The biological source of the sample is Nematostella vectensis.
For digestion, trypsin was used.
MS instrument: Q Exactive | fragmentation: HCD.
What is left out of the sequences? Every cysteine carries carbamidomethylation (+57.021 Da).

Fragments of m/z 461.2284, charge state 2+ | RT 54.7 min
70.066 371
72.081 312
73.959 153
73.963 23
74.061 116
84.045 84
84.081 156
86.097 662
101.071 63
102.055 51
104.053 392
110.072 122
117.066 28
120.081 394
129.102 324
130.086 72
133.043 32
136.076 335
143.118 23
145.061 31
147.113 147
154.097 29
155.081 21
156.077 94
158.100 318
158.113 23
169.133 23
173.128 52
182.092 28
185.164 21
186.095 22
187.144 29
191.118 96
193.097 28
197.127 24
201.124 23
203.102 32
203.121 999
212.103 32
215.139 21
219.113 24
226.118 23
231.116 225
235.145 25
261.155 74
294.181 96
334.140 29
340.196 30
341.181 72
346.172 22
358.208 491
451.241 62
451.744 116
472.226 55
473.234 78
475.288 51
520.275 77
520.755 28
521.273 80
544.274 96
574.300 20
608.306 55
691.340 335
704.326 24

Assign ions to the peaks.
immonium P 70.066
immonium V 72.081
immonium K-NH3 84.081
immonium M 104.053
immonium F 120.081
y1-H2O+ 129.102
y1-NH3+ 130.086
y1+ 147.113
int(FA-CO) 191.118
a2+ 203.121
int(PN) 212.103
int(FA) 219.113
b2+ 231.116
y2+ 261.155
int(FAD) 334.140
y3-H2O+ 340.196
y3-NH3+ 341.181
y6++ 346.172
y3+ 358.208
y4+ 473.234
y5+ 544.274
y6+ 691.340

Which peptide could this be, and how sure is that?
MVFADPNK
Posterior probability: 99%

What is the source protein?
RRM domain-containing protein (NEMVEDRAFT_v1g246171, A7SMA7), residues 6 to 13 (other genes whose proteins hold it: 1).

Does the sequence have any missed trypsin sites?
No, none.